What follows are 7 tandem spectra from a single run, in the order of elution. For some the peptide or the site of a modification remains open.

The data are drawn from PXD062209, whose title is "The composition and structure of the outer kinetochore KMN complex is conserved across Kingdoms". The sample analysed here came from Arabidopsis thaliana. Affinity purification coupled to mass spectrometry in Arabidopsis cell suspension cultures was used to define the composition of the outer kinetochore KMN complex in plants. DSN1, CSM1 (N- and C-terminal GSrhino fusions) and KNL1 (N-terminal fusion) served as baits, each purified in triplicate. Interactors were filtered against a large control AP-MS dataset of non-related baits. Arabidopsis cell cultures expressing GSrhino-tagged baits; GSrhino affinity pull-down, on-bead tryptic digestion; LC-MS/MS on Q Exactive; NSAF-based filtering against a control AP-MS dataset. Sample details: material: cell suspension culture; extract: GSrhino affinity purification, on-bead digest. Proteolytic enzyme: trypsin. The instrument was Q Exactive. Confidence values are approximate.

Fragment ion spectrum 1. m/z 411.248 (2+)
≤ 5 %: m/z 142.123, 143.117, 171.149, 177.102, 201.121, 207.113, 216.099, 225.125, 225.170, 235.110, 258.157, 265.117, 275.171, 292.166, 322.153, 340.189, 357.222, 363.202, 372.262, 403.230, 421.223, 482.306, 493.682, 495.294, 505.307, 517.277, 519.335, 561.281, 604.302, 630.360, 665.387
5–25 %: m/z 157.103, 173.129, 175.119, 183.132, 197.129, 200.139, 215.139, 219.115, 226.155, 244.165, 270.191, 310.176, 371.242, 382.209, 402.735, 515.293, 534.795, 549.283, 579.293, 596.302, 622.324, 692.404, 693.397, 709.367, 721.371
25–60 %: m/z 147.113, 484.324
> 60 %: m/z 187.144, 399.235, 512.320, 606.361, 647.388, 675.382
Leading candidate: unassigned

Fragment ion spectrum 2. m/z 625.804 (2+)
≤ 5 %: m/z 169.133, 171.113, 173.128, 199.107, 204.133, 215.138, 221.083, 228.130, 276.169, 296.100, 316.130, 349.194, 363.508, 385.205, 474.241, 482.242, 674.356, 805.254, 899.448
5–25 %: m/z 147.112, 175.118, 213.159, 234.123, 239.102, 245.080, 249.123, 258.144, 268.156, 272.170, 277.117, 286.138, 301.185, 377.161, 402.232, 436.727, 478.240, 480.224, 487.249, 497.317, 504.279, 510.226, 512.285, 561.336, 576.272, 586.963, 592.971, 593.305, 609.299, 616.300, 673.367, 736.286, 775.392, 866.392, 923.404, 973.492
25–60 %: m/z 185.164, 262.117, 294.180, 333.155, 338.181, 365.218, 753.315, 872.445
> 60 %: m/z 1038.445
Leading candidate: unassigned

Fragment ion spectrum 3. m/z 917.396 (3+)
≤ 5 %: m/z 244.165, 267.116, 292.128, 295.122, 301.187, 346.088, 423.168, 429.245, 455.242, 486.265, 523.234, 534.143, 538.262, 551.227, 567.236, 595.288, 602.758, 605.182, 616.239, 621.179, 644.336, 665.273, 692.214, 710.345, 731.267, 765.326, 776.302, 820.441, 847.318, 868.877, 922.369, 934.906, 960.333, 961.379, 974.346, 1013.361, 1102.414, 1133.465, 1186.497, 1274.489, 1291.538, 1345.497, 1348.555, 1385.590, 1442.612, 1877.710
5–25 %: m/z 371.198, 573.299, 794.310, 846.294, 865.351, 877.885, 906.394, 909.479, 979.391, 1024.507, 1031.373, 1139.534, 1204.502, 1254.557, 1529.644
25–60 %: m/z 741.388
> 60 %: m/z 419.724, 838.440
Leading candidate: unknown

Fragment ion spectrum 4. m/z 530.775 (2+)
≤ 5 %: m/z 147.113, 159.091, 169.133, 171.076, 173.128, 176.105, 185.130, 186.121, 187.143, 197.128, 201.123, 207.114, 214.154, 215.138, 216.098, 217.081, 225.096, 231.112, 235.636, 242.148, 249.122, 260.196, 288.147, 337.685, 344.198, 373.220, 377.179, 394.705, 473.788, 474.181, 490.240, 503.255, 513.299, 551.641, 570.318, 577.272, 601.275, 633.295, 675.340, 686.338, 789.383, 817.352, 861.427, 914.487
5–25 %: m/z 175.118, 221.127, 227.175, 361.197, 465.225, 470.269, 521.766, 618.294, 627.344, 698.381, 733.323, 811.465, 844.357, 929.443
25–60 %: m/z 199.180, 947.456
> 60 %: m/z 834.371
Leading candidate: ILTNANDSGR, probability 0.60; else none of these, probability 0.40
Fragment ions:
ion	m/z
y8	834.371
a2	199.180
y9	947.456
y7	733.323
b6	627.344
b2	227.175
parent-H2O++	521.766
y9-H2O++	465.225
y1	175.118
y9-H2O	929.443
b5	513.299
internal LT	215.138
internal LT-H2O	197.128
y8-NH3	817.352
internal LT-CO	187.143
y6-H2O	601.275
internal TN	216.098

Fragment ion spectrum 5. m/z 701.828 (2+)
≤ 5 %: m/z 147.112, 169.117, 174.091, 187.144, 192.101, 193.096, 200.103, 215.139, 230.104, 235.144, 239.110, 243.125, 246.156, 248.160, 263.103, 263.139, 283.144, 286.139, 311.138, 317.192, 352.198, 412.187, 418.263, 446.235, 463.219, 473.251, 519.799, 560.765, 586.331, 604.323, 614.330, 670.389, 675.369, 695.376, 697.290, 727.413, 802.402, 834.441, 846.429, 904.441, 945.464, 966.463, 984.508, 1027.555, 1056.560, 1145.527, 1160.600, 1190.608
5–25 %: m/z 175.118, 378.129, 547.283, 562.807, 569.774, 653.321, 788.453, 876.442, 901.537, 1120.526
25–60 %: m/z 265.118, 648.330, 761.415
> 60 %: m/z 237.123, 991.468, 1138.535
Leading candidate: no confident match

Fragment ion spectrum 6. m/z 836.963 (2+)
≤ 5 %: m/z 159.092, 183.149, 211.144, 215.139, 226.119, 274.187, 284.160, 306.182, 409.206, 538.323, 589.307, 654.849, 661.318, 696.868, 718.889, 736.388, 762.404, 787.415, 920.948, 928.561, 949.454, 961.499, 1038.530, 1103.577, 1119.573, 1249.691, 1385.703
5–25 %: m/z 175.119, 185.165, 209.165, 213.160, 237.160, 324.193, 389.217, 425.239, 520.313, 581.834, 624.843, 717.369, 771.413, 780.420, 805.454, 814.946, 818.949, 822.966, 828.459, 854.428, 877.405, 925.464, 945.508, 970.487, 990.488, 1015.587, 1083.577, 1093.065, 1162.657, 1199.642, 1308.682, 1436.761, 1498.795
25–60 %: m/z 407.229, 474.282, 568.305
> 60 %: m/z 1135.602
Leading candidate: unknown
Some peaks fit a peptide that may have been co-isolated: LVIGTLSQDKFPQISFDLVFDK, 3+, precursor 837.46. Ions: b2 213.160, y3 409.206, y6 736.388, y8 970.487, y9 1083.577, y11 1308.682

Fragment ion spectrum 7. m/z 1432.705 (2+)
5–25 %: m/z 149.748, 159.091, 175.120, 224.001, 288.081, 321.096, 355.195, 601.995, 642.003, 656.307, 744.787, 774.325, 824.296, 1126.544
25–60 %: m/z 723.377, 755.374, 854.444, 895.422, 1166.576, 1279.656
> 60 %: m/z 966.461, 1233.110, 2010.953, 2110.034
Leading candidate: no peptide assigned